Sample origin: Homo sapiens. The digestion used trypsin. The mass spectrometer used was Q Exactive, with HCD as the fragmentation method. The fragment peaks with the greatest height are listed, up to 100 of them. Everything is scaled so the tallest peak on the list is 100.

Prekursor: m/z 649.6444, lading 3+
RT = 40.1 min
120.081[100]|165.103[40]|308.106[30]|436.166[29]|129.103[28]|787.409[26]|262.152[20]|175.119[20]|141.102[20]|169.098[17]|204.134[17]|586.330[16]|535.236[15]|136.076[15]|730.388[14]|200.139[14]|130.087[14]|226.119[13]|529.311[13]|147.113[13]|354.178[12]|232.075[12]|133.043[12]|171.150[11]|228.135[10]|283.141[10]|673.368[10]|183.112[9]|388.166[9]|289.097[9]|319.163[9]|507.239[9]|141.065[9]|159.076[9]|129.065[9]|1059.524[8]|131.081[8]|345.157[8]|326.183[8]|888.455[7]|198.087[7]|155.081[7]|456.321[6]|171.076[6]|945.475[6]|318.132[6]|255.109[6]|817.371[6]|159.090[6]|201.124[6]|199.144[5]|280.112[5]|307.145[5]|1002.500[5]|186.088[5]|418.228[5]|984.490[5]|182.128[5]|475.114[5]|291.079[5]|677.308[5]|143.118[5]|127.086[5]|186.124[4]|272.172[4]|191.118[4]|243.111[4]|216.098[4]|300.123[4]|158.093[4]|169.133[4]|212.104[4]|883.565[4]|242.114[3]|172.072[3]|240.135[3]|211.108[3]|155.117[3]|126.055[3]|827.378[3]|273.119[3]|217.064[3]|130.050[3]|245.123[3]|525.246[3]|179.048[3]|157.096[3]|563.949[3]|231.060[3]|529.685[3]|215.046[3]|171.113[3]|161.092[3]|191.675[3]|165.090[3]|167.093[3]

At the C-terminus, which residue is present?
The residue is arginine (R).

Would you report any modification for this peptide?
Yes, carbamidomethylation on C2.

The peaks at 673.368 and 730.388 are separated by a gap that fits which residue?
Gap 57.020: glycine (G), residue mass 57.021.

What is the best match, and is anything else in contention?
FC[Carbamidomethyl]QVPAGGAGGGTGGSGPGLSR, 0.99

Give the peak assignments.
* 120.081 = immonium F
* 308.106 = b2
* 436.166 = b3
* 787.409 = y9
* 262.152 = y2
* 175.119 = y1
* 586.330 = y6
* 535.236 = b4
* 730.388 = y8
* 226.119 = int. PAG
* 529.311 = y5
* 354.178 = int. PAGGA
* 133.043 = immonium C(cam)
* 283.141 = int. PAGG
* 673.368 = y7
* 388.166 = int. C[Carbamidomethyl]QV
* 507.239 = a4
* 1059.524 = y13
* 888.455 = y10
* 198.087 = int. GGT-H2O
* 945.475 = y11
* 817.371 = b8
* 280.112 = a2
* 1002.500 = y12
* 186.088 = int. AGG
* 984.490 = y12-H2O
* 243.111 = int. GGAG
* 216.098 = int. GGT
* 158.093 = y1-NH3
* 212.104 = int. GPG
* 242.114 = int. SGP
* 172.072 = int. GGG
* 273.119 = int. GGGT
* 245.123 = y2-NH3